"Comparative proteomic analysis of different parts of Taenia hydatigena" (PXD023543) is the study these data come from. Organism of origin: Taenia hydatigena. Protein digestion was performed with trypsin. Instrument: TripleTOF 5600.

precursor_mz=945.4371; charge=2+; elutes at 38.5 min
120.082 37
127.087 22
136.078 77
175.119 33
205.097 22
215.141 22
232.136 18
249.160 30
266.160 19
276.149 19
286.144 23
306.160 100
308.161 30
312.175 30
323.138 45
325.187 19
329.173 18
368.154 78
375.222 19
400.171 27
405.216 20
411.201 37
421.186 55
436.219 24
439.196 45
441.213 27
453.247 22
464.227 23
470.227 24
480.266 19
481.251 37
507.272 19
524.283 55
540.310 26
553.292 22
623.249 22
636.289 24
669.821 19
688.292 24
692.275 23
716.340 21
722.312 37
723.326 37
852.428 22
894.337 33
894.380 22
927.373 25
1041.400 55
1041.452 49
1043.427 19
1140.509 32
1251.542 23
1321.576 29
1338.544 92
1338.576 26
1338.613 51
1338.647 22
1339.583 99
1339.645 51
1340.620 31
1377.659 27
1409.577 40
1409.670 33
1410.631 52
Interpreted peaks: {"120.082": "immonium F", "136.078": "immonium Y", "175.119": "y1", "205.097": "b2", "306.160": "y2", "368.154": "b3", "405.216": "internal TVFG", "421.186": "y3", "453.247": "a4", "481.251": "b4", "623.249": "y5", "722.312": "y6", "894.380": "y8", "1140.509": "y10", "1321.576": "y12-NH3", "1338.613": "y12"}
Putative IDs:
#1 GFYIAPTVFGDVSDDMR [99%]
Formula: C85H124N20O27S
Precursor error: -3.7 ppm
Share of listed intensity explained: 31%
Bond coverage: 11 of 16
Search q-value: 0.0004
Protein match: Aldedh domain-containing protein (TASK_LOCUS844, A0A0R3VU72)
Protein positions: 348-364
Measured neutral mass: 1888.860 Da
Stretches of unproven order: G1-F2, P6-T7, V8-F9, G10-D11, S13-D14